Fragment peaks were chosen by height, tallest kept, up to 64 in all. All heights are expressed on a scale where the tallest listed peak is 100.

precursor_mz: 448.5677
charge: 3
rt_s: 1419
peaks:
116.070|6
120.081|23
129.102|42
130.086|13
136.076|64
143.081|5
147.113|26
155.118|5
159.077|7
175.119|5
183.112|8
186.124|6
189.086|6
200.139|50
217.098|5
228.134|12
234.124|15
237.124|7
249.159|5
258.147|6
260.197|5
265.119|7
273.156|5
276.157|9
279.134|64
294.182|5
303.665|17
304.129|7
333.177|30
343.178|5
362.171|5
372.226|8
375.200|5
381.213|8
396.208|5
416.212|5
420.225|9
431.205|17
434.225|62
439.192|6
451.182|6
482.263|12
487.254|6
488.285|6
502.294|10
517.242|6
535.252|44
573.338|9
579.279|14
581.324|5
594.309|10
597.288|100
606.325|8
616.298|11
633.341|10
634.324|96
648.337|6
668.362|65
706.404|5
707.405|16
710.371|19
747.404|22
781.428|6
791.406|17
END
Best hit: SGKFDVLYTGEK
How sure: 99%
Elemental formula: C61H94N14O20
Calculated monoisotopic mass: 1342.6769 Da
Error: +3.3 ppm
Share of listed intensity explained: 58%
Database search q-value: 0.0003
Organism: Cellulophaga lytica
Measured neutral mass: 1342.681 Da
Termini: one end was not made by the enzyme
Peak assignments:
- immonium F, 120.081
- y1-H2O, 129.102
- y1-NH3, 130.086
- immonium Y, 136.076
- y1, 147.113
- int(TG), 159.077
- int(GK), 186.124
- int(YT-CO), 237.124
- y2-H2O, 258.147
- int(YT), 265.119
- b3, 273.156
- y2, 276.157
- y3, 333.177
- int(FDV), 362.171
- y4-H2O, 416.212
- b4, 420.225
- y4, 434.225
- int(YTGE), 451.182
- b5-H2O, 517.242
- b5, 535.252
- y5-H2O, 579.279
- y5, 597.288
- a6, 606.325
- b6, 634.324
- y6, 710.371
- b7, 747.404

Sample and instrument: Species listed for the study: Cellulophaga lytica and Pseudosulfitobacter pseudonitzschiae. Sample conditions: material: cells from agar colonies; medium: RMAR agar (1.2% agar). Protease: trypsin. MS instrument: Orbitrap Exploris 480 | fragmentation: HCD.